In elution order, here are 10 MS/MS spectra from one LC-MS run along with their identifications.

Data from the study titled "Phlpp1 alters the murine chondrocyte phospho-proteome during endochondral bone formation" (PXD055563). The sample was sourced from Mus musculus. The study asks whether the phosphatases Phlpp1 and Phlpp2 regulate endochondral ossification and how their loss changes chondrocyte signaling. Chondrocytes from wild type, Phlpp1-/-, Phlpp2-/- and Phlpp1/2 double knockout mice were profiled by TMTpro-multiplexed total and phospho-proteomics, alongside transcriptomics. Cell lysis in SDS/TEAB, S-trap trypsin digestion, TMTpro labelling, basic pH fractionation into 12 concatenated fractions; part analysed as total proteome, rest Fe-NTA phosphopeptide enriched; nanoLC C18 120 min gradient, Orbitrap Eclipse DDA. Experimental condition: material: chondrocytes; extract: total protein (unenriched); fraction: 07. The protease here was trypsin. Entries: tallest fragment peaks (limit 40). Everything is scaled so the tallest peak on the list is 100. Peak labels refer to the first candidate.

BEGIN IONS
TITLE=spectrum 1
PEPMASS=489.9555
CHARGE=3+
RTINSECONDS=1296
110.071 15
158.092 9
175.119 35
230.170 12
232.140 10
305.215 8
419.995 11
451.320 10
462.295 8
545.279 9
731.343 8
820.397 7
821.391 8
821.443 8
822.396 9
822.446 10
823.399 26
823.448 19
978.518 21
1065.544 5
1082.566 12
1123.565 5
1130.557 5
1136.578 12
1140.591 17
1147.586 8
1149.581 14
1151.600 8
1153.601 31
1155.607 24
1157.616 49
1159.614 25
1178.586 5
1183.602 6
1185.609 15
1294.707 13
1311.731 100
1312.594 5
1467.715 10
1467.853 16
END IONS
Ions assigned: 175.119: y1, 1467.853: prec, 545.279: y4, 158.092: y1-NH3, 731.343: y6, 305.215: tag ion, 462.295: b3(2+)
ID: (tmtpro)-K(tmtpro)GEQQNR (prob. 0.90)
Mods: a TMTpro tag on the N-terminus and a TMTpro tag on K1
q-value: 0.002
Protein: Phosphorylase b kinase gamma catalytic chain, liver/testis isoform (Phkg2, Q9DB30)
Taxon: Mus musculus

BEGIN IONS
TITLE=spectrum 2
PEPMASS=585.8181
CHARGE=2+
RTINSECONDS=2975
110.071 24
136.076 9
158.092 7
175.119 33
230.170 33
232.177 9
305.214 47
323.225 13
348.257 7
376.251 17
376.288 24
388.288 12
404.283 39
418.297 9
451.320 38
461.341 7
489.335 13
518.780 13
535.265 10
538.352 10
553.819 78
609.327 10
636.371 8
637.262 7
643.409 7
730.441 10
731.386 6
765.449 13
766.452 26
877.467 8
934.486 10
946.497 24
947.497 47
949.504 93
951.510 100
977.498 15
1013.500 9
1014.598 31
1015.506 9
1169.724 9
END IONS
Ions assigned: 553.819: prec-CH4SO(2+), 305.214: tag ion, 175.119: y1, 376.251: b1, 489.335: b2, 535.265: y5, 730.441: b5-CH4SO, 636.371: b3, 643.409: b4-CH4SO, 158.092: y1-NH3, 461.341: a2, 348.257: a1, 731.386: y7-CH4SO
ID: (tmtpro)-ALM(ox)ASMAR (prob. 0.90)
Mods: a TMTpro tag on the N-terminus and oxidation on M3
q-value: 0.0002
Protein: Melanoma-associated antigen D1 (Maged2, Q9ER67)
Taxon: Mus musculus

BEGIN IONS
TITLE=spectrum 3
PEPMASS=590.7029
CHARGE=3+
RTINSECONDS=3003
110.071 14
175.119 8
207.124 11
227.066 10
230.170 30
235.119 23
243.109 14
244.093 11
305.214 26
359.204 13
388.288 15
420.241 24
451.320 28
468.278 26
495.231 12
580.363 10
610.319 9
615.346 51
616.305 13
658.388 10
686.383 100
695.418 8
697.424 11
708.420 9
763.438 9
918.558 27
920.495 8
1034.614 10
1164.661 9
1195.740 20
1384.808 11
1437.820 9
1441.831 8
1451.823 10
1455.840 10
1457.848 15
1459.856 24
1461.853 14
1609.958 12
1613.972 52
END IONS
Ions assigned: 451.320: y1, 918.558: y5, 305.214: tag ion, 420.241: b1, 580.363: y2, 708.420: y3
ID: (tmtpro)-DK(tmtpro)PLQEK(tmtpro) (prob. 0.90)
Mods: a TMTpro tag on the N-terminus, a TMTpro tag on K2 and a TMTpro tag on K7
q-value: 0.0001
Protein: Lanosterol 14-alpha demethylase (Cyp51a1, Q8K0C4)
Taxon: Mus musculus

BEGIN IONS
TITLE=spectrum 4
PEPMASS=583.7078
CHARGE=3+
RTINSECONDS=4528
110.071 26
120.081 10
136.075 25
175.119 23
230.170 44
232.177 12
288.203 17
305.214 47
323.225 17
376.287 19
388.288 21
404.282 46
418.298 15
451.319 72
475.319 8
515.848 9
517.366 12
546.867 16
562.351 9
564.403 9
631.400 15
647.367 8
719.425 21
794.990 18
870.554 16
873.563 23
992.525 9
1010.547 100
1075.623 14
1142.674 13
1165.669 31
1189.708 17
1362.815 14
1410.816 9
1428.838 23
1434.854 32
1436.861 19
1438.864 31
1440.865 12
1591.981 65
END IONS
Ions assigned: 451.319: y1, 305.214: tag ion, 404.282: b1, 719.425: b4, 376.287: a1, 517.366: b2, 120.081: imm F, 515.848: y3(2+)
ID: (tmtpro)-VISDFK(tmtpro)K(tmtpro) (prob. 0.98)
Mods: a TMTpro tag on the N-terminus, a TMTpro tag on K6 and a TMTpro tag on K7
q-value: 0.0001
Protein: ATP-dependent RNA helicase DDX42 (Ddx42, Q810A7)
Taxon: Mus musculus

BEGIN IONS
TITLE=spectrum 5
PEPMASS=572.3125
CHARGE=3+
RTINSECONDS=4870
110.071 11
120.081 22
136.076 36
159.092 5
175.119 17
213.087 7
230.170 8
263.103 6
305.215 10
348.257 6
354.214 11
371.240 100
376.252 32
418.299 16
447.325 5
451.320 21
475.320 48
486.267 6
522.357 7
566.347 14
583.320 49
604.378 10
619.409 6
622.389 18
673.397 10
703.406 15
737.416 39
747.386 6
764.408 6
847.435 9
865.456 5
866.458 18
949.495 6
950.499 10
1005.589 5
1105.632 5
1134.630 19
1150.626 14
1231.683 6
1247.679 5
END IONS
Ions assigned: 120.081: imm F, 451.320: y1, 418.299: b1, 703.406: y3, 566.347: y2, 110.071: imm H, 604.378: b2, 305.215: tag ion, 764.408: b3, 865.456: b4, 159.092: imm W
ID: (tmtpro)-LWC(cam)TFHDK(tmtpro) (prob. 0.99)
Mods: a TMTpro tag on the N-terminus, carbamidomethylation on C3 and a TMTpro tag on K8
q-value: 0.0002
Protein: Aldo-keto reductase family 1 member B1 (Akr1b1, P45376)
Taxon: Mus musculus

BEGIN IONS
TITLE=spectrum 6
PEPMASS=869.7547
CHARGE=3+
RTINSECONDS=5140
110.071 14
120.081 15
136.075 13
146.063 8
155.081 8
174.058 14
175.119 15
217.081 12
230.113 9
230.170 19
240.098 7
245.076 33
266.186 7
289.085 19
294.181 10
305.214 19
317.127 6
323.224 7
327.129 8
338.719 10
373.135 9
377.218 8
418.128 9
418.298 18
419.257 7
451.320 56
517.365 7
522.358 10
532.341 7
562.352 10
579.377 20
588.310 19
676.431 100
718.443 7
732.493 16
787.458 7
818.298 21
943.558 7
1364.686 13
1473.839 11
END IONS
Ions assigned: 676.431: y3, 451.320: y1, 245.076: internal DE, 818.298: b7, 579.377: y2, 305.214: tag ion, 289.085: b2, 120.081: imm F, 174.058: b1, 217.081: internal DE-CO, 1473.839: y10, 294.181: internal PPV, 338.719: y3(2+), 562.352: y2-NH3, 373.135: internal DEQ, 418.128: b3, 230.113: internal TQ, 155.081: internal GP, 146.063: a1, 787.458: y4-NH3, 317.127: internal QGM
ID: (ac)-MDEQSQGMQGPPVTQFQPQK(tmtpro) (prob. 0.90)
Mods: acetylation on the N-terminus and a TMTpro tag on K20
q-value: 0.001

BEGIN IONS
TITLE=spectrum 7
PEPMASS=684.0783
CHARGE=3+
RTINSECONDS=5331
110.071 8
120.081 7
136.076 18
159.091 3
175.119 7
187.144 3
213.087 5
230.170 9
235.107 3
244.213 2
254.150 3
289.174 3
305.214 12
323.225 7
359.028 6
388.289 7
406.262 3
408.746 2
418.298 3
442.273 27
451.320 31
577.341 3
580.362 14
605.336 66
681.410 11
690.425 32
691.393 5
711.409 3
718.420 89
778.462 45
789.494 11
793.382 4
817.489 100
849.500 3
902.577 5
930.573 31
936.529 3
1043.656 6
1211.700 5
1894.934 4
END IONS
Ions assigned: 817.489: b4, 718.420: b3, 605.336: b2, 778.462: y4, 690.425: a3, 930.573: b5, 451.320: y1, 442.273: b1, 136.076: imm Y, 580.362: y2, 305.214: tag ion, 681.410: y3, 789.494: a4, 110.071: imm H, 1043.656: b6, 902.577: a5, 849.500: y5, 936.529: y6, 577.341: a2
ID: (tmtpro)-HYIVLLASAPTEK(tmtpro) (prob. 0.99)
Mods: a TMTpro tag on the N-terminus and a TMTpro tag on K13
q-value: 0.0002

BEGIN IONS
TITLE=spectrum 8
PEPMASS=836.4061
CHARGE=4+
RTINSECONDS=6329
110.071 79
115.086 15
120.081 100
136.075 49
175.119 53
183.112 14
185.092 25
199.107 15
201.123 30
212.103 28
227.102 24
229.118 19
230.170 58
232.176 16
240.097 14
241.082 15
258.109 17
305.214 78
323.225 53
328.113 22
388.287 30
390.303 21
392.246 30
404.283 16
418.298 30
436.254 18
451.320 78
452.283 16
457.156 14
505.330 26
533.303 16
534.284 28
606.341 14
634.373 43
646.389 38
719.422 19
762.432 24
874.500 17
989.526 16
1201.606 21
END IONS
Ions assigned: 120.081: imm F, 305.214: tag ion, 175.119: y1, 634.373: b3, 646.389: y6, 392.246: b1, 505.330: b2, 762.432: b4, 328.113: internal PDD, 1201.606: y11, 874.500: y8, 989.526: y9, 533.303: y5, 457.156: internal PDDE
ID: (tmtpro)-SLEQEDQEDITSFDLSPDDEVLVTASR (prob. 0.90)
Mods: a TMTpro tag on the N-terminus
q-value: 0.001
Protein: Transducin beta-like protein 3 (Tbl3, Q8C4J7)
Taxon: Mus musculus

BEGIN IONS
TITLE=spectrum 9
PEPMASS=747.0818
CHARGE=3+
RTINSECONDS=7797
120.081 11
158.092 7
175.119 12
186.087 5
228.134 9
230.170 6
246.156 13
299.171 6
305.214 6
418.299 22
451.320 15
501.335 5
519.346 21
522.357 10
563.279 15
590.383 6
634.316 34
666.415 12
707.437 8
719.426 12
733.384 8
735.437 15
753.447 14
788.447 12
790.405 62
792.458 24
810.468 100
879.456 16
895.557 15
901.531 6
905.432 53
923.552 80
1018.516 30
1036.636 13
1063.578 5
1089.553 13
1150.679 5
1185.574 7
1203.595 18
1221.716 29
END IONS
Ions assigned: 810.468: b5, 923.552: b6, 790.405: y8, 905.432: y9, 634.316: y6, 1018.516: y10, 1221.716: b9, 792.458: b5-H2O, 418.299: b1, 519.346: b2, 1203.595: y12, 563.279: y5, 895.557: a6, 735.437: b4-H2O, 753.447: b4, 246.156: y2, 1036.636: b7, 1089.553: y11, 175.119: y1, 666.415: b3, 120.081: imm F, 228.134: internal LN, 733.384: y7, 158.092: y1-NH3, 299.171: internal LNA, 305.214: tag ion, 186.087: internal NA, 501.335: b2-H2O, 1150.679: b8
ID: (tmtpro)-LTFSGLLNALDGVASTEAR (prob. 0.99)
Mods: a TMTpro tag on the N-terminus
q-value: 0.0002
Protein: Mitochondrial chaperone BCS1 (Bcs1l, Q9CZP5)
Taxon: Mus musculus

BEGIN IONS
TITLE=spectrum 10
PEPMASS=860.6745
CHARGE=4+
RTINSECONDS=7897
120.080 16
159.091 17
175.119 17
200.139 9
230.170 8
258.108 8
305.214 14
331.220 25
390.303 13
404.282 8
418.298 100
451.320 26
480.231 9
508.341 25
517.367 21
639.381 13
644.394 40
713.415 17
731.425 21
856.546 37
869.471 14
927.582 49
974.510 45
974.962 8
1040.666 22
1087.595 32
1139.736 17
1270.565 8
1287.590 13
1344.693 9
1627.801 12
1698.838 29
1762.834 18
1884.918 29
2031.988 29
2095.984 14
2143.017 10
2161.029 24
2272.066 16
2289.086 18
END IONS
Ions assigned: 418.298: b1, 974.510: b6, 644.394: b3, 1087.595: b7, 1698.838: y16-CH4SO, 1884.918: y17-CH4SO, 2031.988: y18-CH4SO, 331.220: y2, 2161.029: y19-CH4SO, 731.425: b4, 1762.834: y16, 2289.086: y20-CH4SO, 175.119: y1, 159.091: imm W, 713.415: b4-H2O, 120.080: imm F, 305.214: tag ion, 2095.984: y18, 1287.590: y12-CH4SO, 390.303: a1, 1627.801: y15-CH4SO, 1344.693: b9, 258.108: internal QE, 974.962: y17(2+)
ID: (tmtpro)-LPESENLQEFWANLIGGVDM(ox)VTDDDRR (prob. 0.90)
Mods: a TMTpro tag on the N-terminus and oxidation on M20
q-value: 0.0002
Protein: Fatty acid synthase (Fasn, P19096)
Taxon: Mus musculus